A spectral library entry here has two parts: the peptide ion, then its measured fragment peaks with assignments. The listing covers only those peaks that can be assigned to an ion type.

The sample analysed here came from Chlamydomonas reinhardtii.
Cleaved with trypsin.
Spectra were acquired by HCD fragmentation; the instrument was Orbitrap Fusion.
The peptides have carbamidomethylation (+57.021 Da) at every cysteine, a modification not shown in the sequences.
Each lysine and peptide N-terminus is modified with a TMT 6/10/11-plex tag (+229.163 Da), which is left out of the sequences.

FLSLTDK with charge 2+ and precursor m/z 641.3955
120.081 8 F immonium
183.113 4 int(LS-H2O)
201.123 5 int(LS)
230.171 100 whole tag
349.244 16 a1
376.277 93 y1
377.237 52 b1
462.329 7 a2
490.322 41 b2
491.306 19 y2
577.355 28 b3
592.351 32 y3
632.393 17 parent-H2O++
662.449 5 a4
672.429 7 b4-H2O
690.440 21 b4
705.435 24 y4
774.461 4 y5-H2O
791.487 12 b5
792.470 63 y5
905.552 61 y6
906.519 75 b6
Certainty: confident

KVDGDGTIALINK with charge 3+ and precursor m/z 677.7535
230.170 30 whole tag
376.276 29 y1
401.266 38 b3++
487.291 45 b5++
490.320 72 y2
557.318 12 b7-H2O++
566.325 57 b7++
603.405 60 y3
622.867 55 b8++
658.387 100 b9++
671.751 13 parent-H2O+++
699.464 11 y4-NH3
714.928 43 b10++
716.489 39 y4
787.526 48 y5
900.611 9 y6
973.576 10 b5
1058.683 13 y8
1131.640 14 b7
1230.728 9 y10
Certainty: confident

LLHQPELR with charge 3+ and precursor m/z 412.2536
101.071 2 Q immonium
110.071 58 H immonium
158.093 6 y1-NH3
175.119 23 y1
199.108 4 int(PE-CO)
209.092 3 int(PE-H2O)
227.103 9 int(PE)
230.170 13 whole tag
257.653 5 y4++
266.125 3 int(HQ)
271.177 7 y2-NH3
288.203 39 y2
297.203 9 b3++
312.677 12 y5-H2O++
315.260 13 a1
340.188 3 int(PEL)
343.254 53 b1
361.232 6 b4++
399.235 5 y3-H2O
406.579 10 parent-NH3+++
417.247 11 y3
428.343 12 a2
456.339 100 b2
465.769 3 b6-NH3++
496.291 2 y4-H2O
497.273 8 y4-NH3
514.299 74 y4
565.404 17 a3
593.399 36 b3
624.351 5 y5-H2O
625.332 18 y5-NH3
642.357 10 y5
721.461 2 b4
Certainty: confident

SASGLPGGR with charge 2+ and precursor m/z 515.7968
112.087 10 R-NH3 immonium
158.093 16 y1-NH3
175.119 74 y1
230.170 75 whole tag
317.201 12 b1
369.188 49 y4-NH3
386.215 20 y4
388.240 8 b2
506.797 31 parent-H2O++
532.294 45 b4
556.325 10 y6
617.382 38 a5
627.369 19 b5-H2O
643.354 16 y7
645.378 100 b5
714.391 26 y8
799.449 9 b7
Certainty: confident

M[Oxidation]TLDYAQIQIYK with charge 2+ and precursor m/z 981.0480
136.076 2 Y immonium
230.171 13 whole tag
376.276 10 y1
377.206 3 b1
414.255 2 b2-CH4SO
478.254 1 b2
527.339 2 b3-CH4SO
539.340 13 y2
573.323 2 b3-H2O
591.338 1 b3
642.367 18 b4-CH4SO
652.425 7 y3
706.365 6 b4
763.464 1 y4-NH3
780.484 9 y4
805.432 6 b5-CH4SO
869.424 2 b5
876.467 6 b6-CH4SO
893.573 6 y5
949.049 100 parent-CH4SO++
972.041 1 parent-H2O++
972.545 2 parent-NH3++
1004.526 9 b7-CH4SO
1021.629 5 y6
1068.523 4 b7
1092.665 5 y7
1117.614 5 b8-CH4SO
1181.617 2 b8
1245.669 6 b9-CH4SO
1255.731 8 y8
1309.677 2 b9
1358.757 3 b10-CH4SO
1370.752 4 y9
1483.844 2 y10
Certainty: confident